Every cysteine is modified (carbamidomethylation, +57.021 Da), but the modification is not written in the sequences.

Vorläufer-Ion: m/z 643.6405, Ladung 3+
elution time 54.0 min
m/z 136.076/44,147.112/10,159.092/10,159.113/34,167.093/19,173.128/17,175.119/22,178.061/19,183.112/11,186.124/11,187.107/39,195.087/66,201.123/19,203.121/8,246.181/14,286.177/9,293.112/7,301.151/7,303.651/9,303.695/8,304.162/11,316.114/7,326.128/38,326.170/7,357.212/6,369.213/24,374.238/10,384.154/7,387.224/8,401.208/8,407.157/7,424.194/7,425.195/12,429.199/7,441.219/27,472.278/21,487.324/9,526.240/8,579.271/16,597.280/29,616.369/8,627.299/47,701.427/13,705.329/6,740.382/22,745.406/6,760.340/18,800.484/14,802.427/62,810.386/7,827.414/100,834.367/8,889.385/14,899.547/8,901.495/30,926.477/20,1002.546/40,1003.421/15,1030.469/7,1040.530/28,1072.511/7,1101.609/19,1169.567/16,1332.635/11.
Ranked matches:
1. GHMVTAYENVSLWHER [secure]
Modified residues: none
Elemental formula: C85H125N25O25S
Calculated mass: 1927.8999 Da
Mass error: -0.1 ppm
Intensity explained: 57%
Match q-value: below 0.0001
Source protein: Adenylosuccinate lyase (purB, P72478)
Labelled peaks: y1 (175.119); y2 (304.162); y3 (441.219); y4 (627.299); y5 (740.382); y6 (827.414); y7 (926.477); y8 (1040.530); y9 (1169.567); y10 (1332.635); b2 (195.087); b3 (326.128); b4 (425.195); b5 (526.240); b6 (597.280); b7 (760.340); b8 (889.385); b9 (1003.421); y3-NH3 (424.194); y6-NH3 (810.386); b6-H2O (579.271); a2 (167.093); int VT-CO (173.128); int VT-H2O (183.112); int VT (201.123); int YE (293.112); int NVS (301.151); int YEN (407.157); imm(Y) (136.076); imm(W) (159.092)
Likely co-fragmented peptide: SVVTVGEEIQVK (2+, m/z 644.36): y1 (147.112); b2 (187.107); y2 (246.181); b3 (286.177); y3 (374.238); b4 (387.224); y4 (487.324); y5 (616.369); y6 (745.406); y7 (802.427); y8 (901.495); y9 (1002.546); y10 (1101.609)

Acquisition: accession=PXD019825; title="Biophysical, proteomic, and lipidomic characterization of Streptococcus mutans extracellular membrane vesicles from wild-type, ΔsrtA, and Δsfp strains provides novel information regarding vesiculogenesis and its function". Organism of origin: Streptococcus mutans serotype C. Experimental condition: material: cytoplasmic membrane; medium: Terleckyj defined medium; genotype: wild type. The enzyme used for digestion was trypsin. Note that the instrument was Q Exactive HF.